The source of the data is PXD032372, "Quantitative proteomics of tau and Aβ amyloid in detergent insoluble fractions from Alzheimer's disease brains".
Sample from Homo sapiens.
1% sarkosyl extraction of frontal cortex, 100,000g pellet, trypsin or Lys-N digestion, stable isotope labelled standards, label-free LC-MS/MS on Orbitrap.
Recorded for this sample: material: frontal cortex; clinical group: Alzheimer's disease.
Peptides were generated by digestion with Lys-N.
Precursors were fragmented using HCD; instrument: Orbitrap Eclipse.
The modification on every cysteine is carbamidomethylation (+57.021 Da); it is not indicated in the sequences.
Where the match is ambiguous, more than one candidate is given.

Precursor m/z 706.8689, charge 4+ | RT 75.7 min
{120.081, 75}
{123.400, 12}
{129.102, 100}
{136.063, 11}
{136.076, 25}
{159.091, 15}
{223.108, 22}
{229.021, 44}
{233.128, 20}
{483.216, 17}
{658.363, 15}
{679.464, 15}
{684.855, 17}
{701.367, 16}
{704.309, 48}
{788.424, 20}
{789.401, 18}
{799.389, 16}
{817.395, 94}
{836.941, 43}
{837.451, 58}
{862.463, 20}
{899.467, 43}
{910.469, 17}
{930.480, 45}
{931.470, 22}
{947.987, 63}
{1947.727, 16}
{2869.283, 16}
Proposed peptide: KETSEELLPPPVQTQIKGHASAPYFG
Confidence in the match: 60%
Marked peaks: 120.081 (imm F), 136.076 (imm Y), 223.108 (y2), 704.309 (b6), 789.401 (a7), 799.389 (b7-H2O), 817.395 (b7), 899.467 (y17²⁺), 930.480 (b8), 947.987 (y18²⁺)